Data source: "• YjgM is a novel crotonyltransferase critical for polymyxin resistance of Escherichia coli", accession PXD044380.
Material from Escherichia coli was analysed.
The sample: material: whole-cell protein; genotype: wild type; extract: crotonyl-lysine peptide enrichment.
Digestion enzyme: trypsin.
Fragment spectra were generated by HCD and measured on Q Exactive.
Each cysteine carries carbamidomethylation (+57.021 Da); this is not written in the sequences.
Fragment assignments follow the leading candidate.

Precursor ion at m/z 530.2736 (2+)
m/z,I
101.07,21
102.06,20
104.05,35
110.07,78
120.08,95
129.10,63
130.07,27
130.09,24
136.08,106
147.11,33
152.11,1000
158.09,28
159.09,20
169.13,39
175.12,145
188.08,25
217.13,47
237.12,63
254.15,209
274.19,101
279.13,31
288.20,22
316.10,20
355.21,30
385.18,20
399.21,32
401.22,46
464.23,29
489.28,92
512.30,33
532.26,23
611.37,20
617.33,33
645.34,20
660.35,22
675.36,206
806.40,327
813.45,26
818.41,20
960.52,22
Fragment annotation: 175.12 y1 +R | 288.20 y2 +L | 489.28 y4 +SN | 675.36 y5 +W | 806.40 y6 +M | 254.15 b2 +GK[+68.0262] | 158.09 y1-NH3 | 237.12 b2-NH3 | 104.05 Imm-M | 159.09 Imm-W
Rank 1: GK[+68.0262]MWSNLR 99%
Calculated monoisotopic mass: 1058.5331 Da | Precursor error: -0.5 ppm | Intensity explained: 35% | Organism: Escherichia coli